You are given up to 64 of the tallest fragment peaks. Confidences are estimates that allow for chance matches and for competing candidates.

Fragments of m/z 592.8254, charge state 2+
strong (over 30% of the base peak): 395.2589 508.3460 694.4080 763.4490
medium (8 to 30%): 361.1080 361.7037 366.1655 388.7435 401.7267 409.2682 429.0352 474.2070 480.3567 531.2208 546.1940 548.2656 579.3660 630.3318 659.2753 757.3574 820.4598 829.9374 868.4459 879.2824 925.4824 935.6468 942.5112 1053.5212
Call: VPVVIADC[Propionamide]GQL
Assignment confidence: highly likely
PTMs: propionamide on C8; Elemental formula: C52H89N13O16S; Matched intensity: 42%; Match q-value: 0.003; From protein: Peptidyl-prolyl cis-trans isomerase (P43SY_004332, A0AAD5LTR3); Protein positions: 161-171
Assignments:
395.2589	b4
508.3460	b5
694.4080	b7
868.4459	b8
925.4824	b9
1053.5212	b10
474.2070	y4-NH3
659.2753	y6-H2O

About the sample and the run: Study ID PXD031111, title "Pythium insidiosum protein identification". This one is from Pythium sp. PV So7. Sample details: strain: Pi-S; material: cell-free culture filtrate; medium: Sabouraud dextrose broth; time: 7 days; treatment: 37 °C (body temperature). The protease here was trypsin. MS instrument: Bruker Daltonics micrOTOF series.